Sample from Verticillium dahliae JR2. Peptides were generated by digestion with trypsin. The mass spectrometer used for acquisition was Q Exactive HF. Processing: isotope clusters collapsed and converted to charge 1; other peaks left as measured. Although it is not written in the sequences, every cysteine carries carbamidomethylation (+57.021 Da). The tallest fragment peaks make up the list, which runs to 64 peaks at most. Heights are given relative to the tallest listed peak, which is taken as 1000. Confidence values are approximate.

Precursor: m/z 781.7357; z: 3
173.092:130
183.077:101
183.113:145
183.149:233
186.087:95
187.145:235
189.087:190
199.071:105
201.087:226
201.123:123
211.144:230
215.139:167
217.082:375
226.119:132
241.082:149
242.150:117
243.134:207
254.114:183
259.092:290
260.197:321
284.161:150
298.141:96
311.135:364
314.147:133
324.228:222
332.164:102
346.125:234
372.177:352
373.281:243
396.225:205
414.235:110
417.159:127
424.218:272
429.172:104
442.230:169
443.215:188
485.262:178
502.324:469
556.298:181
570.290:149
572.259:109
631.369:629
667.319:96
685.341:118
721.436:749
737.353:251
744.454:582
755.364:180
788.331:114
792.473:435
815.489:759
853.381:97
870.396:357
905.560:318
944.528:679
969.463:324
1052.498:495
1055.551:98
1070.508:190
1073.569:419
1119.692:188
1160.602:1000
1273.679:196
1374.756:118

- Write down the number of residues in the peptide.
  The peptide is 22 residues long.

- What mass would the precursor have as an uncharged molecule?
  Multiplying (m/z − 1.00728) by 3 gives a neutral mass of 2342.185 Da.

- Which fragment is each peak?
  y2 260.197
y3 373.281
y3^2 187.145
y4 502.324
y5 631.369
y6 744.454
y7 815.489
y8 944.528
y9 1073.569
y10 1160.602
y11 1273.679
b2 201.087
b5 442.230
b6 570.290
b8 755.364
b9 870.396
b10 969.463
b11 1070.508
y9-18 1055.551
b2-18 183.077
b3-18 254.114
b4-18 311.135
b5-18 424.218
b8-18 737.353
b11-18 1052.498
a2 173.092
a5 414.235
int VT-18 183.113
int NA 186.087
int SE-28 189.087
int SE-18 199.071
int VT 201.123
int TL 215.139
int SE 217.082
int EE-18 241.082
int LQ 242.150
int IE 243.134
int EE 259.092
int QNA 314.147
int SEE 346.125
int IEE 372.177
int SEEA 417.159
int QNAD 429.172
int EEAI 443.215
int IEEL 485.262

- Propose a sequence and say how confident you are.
  EAAGLQNADVTLSEEAIEELIK (very high)

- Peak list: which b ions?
  b2, b5, b6, b8, b9, b10 and b11.

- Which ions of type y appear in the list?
  y2, y3, y4, y5, y6, y7, y8, y9, y10 and y11.